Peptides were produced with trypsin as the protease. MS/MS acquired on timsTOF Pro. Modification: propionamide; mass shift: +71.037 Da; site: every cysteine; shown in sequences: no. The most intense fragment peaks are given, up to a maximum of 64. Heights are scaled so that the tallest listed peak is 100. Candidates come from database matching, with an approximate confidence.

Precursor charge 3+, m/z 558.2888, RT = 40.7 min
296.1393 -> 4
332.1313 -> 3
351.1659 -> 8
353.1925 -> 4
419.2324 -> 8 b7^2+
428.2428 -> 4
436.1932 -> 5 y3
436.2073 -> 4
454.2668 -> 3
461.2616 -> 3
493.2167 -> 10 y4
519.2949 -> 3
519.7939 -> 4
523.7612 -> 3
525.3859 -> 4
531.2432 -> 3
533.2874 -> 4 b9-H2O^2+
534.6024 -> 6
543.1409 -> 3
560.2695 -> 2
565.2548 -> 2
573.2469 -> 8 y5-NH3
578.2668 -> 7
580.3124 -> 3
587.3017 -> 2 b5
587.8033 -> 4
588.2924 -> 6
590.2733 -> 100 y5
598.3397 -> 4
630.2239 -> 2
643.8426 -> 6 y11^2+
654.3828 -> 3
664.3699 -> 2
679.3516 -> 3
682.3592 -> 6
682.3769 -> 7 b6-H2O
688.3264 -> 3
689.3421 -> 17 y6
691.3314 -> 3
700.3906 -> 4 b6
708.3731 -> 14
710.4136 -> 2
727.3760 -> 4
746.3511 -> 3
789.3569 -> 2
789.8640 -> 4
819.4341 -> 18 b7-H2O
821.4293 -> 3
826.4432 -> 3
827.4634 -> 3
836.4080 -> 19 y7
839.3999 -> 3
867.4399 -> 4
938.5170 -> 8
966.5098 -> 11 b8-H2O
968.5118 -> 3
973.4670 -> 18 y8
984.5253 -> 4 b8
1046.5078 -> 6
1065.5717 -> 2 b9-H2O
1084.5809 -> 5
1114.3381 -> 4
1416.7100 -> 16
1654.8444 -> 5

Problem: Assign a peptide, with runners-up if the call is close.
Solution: EKELSIHFVPGSCR
ID confidence: 0.99
Runners-up: nothing close